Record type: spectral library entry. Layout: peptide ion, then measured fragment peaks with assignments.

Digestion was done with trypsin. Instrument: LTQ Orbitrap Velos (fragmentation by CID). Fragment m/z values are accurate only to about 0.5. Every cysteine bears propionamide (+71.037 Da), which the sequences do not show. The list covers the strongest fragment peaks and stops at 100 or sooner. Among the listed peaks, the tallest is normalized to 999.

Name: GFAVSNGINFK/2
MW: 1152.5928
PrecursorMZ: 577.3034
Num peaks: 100
177.0 58 a(2)
205.0 104 b(2)
231.1 27
276.0 279 b(3)
277.1 23
294.1 70 y(2)
330.1 26
347.2 140 a(4)
357.2 21
363.1 24
375.1 184 b(4)
408.2 228 y(3)
409.3 23 y(3) isotope
434.3 25
439.9 30
462.2 84 b(5)
463.3 21 b(5) isotope
466.4 53
473.8 26
475.3 187 y(9)++
488.3 16
491.9 17
501.1 21
504.3 16
515.2 25
518.5 19
521.4 44 y(4)
522.5 16 y(4) isotope
530.4 17
532.2 21
533.2 27
536.0 19
539.0 23
541.2 47
542.4 26
545.0 22
549.4 33
550.5 30
551.4 16
554.6 41
555.4 25
558.3 52 b(6)-H2O
559.4 229
560.3 86
561.4 21
562.5 17
564.9 109
566.0 47
568.1 194 parent-H2O++
568.9 97
594.5 17
599.5 17
606.6 43
607.2 34
616.3 26
631.5 18
643.7 28
649.5 30
682.6 193
683.5 20
686.2 23
692.4 184 y(6)
693.4 57 y(6) isotope
694.7 29
701.1 19
706.1 18
711.3 82
712.3 20
715.3 16
728.4 37 b(8)-H2O
729.3 53 b(8)-NH3
730.2 19 b(8)-NH3 isotope
733.7 17
734.7 18
740.8 18
743.7 54
744.6 39
746.3 77 b(8)
747.4 26 b(8) isotope
761.4 24 y(7)-H2O
762.4 61 y(7)-NH3
763.5 25 y(7)-NH3 isotope
764.5 16
765.8 69
773.5 19
779.4 999 y(7)
780.4 190 y(7) isotope
781.1 17
807.6 20
842.7 16
843.6 23
860.5 56
861.4 37
878.5 308 y(8)
879.4 69 y(8) isotope
949.5 182 y(9)
950.5 44 y(9) isotope
990.6 26
1007.6 36 b(10)
1008.5 18 b(10) isotope
Est. probability: 0.99